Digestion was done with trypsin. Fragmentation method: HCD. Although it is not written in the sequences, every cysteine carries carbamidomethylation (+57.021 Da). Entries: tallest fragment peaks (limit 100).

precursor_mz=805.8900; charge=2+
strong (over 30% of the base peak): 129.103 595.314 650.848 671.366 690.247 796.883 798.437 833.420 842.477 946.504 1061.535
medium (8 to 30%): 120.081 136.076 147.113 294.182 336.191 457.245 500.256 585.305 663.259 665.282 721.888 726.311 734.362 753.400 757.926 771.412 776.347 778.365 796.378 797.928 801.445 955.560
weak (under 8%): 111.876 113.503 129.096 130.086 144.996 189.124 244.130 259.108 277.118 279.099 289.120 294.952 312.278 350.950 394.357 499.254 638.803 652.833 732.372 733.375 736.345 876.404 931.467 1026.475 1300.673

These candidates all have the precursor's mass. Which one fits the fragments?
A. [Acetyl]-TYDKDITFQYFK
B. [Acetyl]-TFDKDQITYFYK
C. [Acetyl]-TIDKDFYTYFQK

A, which is [Acetyl]-TYDKDITFQYFK. Counting the matched b and y ions gives 14 for A, 3 for B and 4 for C.

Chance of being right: 0.99
Marked peaks:
mz,ion
796.883,precursor-H2O++
1061.535,y8
129.103,y1-H2O
595.314,y9++
833.420,y6
946.504,y7
294.182,y2
457.245,y3
136.076,immonium Y
734.362,y11++
147.113,y1
585.305,y4
120.081,immonium F
665.282,b5
778.365,b6
732.372,y5
1026.475,b8
652.833,y10++
289.120,b2-H2O
130.086,y1-NH3